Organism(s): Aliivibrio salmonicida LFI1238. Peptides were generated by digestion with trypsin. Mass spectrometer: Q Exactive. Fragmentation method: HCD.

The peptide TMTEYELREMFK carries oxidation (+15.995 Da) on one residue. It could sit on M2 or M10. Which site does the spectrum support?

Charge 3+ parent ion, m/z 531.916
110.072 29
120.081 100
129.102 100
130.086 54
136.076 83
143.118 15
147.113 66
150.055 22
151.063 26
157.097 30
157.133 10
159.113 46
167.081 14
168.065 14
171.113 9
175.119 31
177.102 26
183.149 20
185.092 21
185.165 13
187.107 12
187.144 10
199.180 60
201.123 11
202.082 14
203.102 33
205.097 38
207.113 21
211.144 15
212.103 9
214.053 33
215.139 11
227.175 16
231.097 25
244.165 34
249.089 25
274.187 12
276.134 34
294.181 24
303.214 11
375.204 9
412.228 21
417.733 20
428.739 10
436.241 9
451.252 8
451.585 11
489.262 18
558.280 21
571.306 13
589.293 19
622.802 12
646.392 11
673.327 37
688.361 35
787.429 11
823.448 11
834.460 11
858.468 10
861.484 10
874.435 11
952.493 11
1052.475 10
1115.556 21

The site that agrees with b2 at 249.089, y8 2+ at 558.280 and y10 2+ at 673.327 is M2 and not M10. Position of the modification: M2. Written out: TM[Oxidation]TEYELREMFK.

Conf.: confident
Annotated peaks: y1 147.11, y2 294.18, y6 823.45, y6 2+ 412.23, y7 952.49, y8 1115.56, y8 2+ 558.28, y9 2+ 622.80, y10 2+ 673.33, b2 249.09, y1-H2O 129.10, y1-NH3 130.09, b2-CH4SO 185.09, Imm-F 120.08, Imm-Y 136.08